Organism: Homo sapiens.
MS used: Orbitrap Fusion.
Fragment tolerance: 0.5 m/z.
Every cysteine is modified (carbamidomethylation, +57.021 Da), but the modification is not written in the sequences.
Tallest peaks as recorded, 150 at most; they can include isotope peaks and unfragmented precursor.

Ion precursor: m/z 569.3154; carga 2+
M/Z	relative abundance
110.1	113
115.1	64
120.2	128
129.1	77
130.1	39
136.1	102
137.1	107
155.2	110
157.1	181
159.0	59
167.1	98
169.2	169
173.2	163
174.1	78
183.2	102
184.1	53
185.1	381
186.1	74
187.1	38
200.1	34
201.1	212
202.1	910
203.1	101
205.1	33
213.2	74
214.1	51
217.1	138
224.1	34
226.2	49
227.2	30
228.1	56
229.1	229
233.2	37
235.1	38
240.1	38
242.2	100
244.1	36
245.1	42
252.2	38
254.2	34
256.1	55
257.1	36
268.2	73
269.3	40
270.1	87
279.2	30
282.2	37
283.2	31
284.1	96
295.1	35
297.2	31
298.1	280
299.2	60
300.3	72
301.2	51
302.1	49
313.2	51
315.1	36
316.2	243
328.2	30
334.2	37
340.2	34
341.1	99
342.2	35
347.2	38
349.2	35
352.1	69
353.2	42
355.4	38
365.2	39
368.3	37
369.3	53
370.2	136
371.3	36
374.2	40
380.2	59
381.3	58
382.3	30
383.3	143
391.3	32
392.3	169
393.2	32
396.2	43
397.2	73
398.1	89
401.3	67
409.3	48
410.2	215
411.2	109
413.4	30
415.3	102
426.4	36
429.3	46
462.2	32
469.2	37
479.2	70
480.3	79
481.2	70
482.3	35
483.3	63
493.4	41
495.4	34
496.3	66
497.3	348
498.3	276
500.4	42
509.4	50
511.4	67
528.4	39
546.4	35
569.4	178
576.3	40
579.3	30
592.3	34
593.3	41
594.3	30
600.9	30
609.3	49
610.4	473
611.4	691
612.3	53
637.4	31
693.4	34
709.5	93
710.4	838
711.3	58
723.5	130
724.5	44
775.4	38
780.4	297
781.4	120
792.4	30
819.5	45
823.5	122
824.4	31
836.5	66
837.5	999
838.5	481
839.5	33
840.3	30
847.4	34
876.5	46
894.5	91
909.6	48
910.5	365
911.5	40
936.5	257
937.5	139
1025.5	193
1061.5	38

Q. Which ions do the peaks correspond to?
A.
mz,ion
185.1,y1
313.2,y2
410.2,y3
497.3,y4
610.4,y5
723.5,y6
780.4,y7
837.5,y8
936.5,y9
202.1,b2
415.3,b5
528.4,b6
167.1,y1-H2O
295.1,y2-H2O
392.3,y3-H2O
479.2,y4-H2O
480.3,y4-NH3
592.3,y5-H2O
593.3,y5-NH3
819.5,y8-H2O
284.1,b3-NH3
340.2,b4-H2O
341.1,b4-NH3
397.2,b5-H2O
398.1,b5-NH3
710.4,b8-H2O
724.5,y6+i
781.4,y7+i
838.5,y8+i
937.5,y9+i

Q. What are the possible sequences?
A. SNVGGLLSPQR(+10.01)
Confidence in the match: 99%

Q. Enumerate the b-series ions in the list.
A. b2, b5 and b6.

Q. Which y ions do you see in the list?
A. y1, y2, y3, y4, y5, y6, y7, y8 and y9.

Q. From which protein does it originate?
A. Protein phosphatase EYA3 (EYA3, Q99504), residues 431 to 441.